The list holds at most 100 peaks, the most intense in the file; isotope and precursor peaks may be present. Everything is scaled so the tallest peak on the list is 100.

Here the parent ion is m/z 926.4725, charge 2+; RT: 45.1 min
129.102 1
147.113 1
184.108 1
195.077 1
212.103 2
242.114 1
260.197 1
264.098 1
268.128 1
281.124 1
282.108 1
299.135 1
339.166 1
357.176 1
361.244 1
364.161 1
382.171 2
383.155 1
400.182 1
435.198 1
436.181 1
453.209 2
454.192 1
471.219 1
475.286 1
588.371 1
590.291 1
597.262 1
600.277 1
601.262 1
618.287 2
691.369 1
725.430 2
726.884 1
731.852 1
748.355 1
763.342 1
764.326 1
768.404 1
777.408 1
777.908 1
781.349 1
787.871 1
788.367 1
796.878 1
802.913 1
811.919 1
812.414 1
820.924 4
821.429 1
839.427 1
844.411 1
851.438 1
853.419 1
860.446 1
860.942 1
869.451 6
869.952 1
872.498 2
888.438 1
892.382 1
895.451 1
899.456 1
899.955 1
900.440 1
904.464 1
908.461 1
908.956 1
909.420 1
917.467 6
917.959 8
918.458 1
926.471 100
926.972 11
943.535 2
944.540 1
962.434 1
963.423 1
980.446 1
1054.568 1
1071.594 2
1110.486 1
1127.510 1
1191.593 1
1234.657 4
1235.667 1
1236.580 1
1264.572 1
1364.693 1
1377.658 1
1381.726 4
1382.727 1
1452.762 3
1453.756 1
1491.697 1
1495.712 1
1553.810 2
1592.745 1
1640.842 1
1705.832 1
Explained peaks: 147.113 = y1+ +K, 260.197 = y2+ +L, 361.244 = y3+ +T, 475.286 = y4+ +N, 588.371 = y5+ +L, 725.430 = y6+ +H, 872.498 = y7+ +F, 943.535 = y8+ +A, 1071.594 = y9+ +Q, 1234.657 = y10+ +Y, 1381.726 = y11+ +F, 691.369 = y11++, 1452.762 = y12+ +A, 726.884 = y12++, 1553.810 = y13+ +T, 777.408 = y13++, 1640.842 = y14+ +S, 820.924 = y14++, 869.451 = y15++ +P, 212.103 = b2+ +NP, 299.135 = b3+ +S, 400.182 = b4+ +T, 471.219 = b5+ +A, 618.287 = b6+ +F, 781.349 = b7+ +Y, 980.446 = b9+ +QA, 1127.510 = b10+ +F, 1264.572 = b11+ +H, 1377.658 = b12+ +L, 1491.697 = b13+ +N, 1592.745 = b14+ +T, 796.878 = b14++, 1705.832 = b15+ +L, 853.419 = b15++, 129.102 = y1-H2O+, 1054.568 = y9-NH3+, 1364.693 = y11-NH3+, 768.404 = y13-H2O++, 811.919 = y14-H2O++, 860.446 = y15-H2O++, 195.077 = b2-NH3+, 281.124 = b3-H2O+, 282.108 = b3-NH3+, 382.171 = b4-H2O+, 383.155 = b4-NH3+, 453.209 = b5-H2O+, 454.192 = b5-NH3+, 600.277 = b6-H2O+, 601.262 = b6-NH3+, 763.342 = b7-H2O+, 764.326 = b7-NH3+, 892.382 = b8-NH3+, 962.434 = b9-H2O+, 963.423 = b9-NH3+, 1110.486 = b10-NH3+, 787.871 = b14-H2O++, 844.411 = b15-H2O++, 184.108 = a2+, 590.291 = a6+, 1236.580 = a11+, 917.467 = p-H2O++, 917.959 = p-NH3++, 926.471 = p++, 357.176 = internal-PSTA, 777.908 = y13++ M+1, 788.367 = b14-H2O++ M+1, 812.414 = y14-H2O++ M+1, 821.429 = y14++ M+1, 860.942 = y15-H2O++ M+1, 869.952 = y15++ M+1, 918.458 = p-NH3++ M+1, 926.972 = p++ M+1, 944.540 = y8+ M+1, 1235.667 = y10+ M+1, 1382.727 = y11+ M+1, 1453.756 = y12+ M+1
Top candidate: NPSTAFYQAFHLNTLK (prob. 99%)
Modifications: none; Precursor mass error: -0.6 ppm; Bonds covered: 15 of 15

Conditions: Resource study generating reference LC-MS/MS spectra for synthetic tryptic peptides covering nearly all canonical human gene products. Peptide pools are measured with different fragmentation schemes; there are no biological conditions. Experimental condition: run type: standard. Fragmentation = HCD. Origin: chemical peptide synthesis.